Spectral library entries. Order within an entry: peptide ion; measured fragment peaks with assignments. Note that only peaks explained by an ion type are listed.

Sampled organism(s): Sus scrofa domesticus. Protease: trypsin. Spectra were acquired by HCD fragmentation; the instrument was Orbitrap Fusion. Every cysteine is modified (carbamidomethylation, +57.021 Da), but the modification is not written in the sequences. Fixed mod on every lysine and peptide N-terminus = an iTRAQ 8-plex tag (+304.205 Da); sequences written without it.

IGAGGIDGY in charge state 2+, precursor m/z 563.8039
136.076 (100) immonium Y
182.081 (74) y1
186.088 (13) internal GAG
239.103 (29) y2
390.297 (14) a1
418.292 (64) b1
475.315 (33) b2
518.359 (8) a3
546.353 (15) b3
603.372 (17) b4
632.399 (7) a5
660.395 (63) b5
888.515 (9) b7
Certainty: secure

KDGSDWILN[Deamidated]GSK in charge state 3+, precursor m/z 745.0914
159.091 (6) immonium W
369.257 (7) b1²⁺
426.769 (34) b2²⁺
451.314 (23) y1
498.798 (4) b4²⁺
538.348 (6) y2
556.310 (100) b5²⁺
595.368 (28) y3
649.350 (31) b6²⁺
692.392 (8) y4-H2O
705.893 (10) b7²⁺
706.397 (10) b7²⁺ isotope
710.395 (26) y4
819.945 (4) b9²⁺
823.479 (17) y5
852.534 (4) b2
1111.603 (8) b5
Certainty: secure

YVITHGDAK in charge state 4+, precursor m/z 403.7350
136.076 (100) immonium Y
296.135 (5) internal THG
310.115 (15) internal HGD
381.152 (6) internal HGDA
411.163 (8) internal THGD
416.233 (17) y5²⁺
440.280 (17) a1
451.314 (27) y1
468.272 (44) b1
522.352 (16) y2
539.345 (3) a2
567.342 (12) b2
637.378 (6) y3
680.426 (3) b3
694.401 (22) y4
Certainty: secure

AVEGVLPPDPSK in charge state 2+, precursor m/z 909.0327
310.140 (10) internal PPD
348.250 (6) a1
376.244 (62) b1
447.320 (7) a2
451.314 (27) y1
475.315 (30) b2
604.357 (20) b3
635.400 (100) y3
661.379 (44) b4
732.455 (24) a5
750.432 (6) y4
760.446 (56) b5
847.482 (9) y5
873.531 (45) b6
944.530 (56) y6
1182.661 (5) b9
Certainty: secure

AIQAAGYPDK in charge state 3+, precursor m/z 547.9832
129.066 (4) internal AG
136.076 (100) immonium Y
185.093 (7) internal PD-CO
200.103 (6) internal QA
213.087 (6) internal PD
332.200 (29) y3²⁺
348.251 (5) a1
376.245 (82) b1
451.313 (52) y1
461.339 (7) a2
489.329 (53) b2
566.340 (33) y2
589.394 (5) a3
617.388 (50) b3
660.431 (4) a4
663.394 (56) y3
688.425 (31) b4
759.462 (18) b5
816.484 (43) b6
883.478 (5) y5
Certainty: secure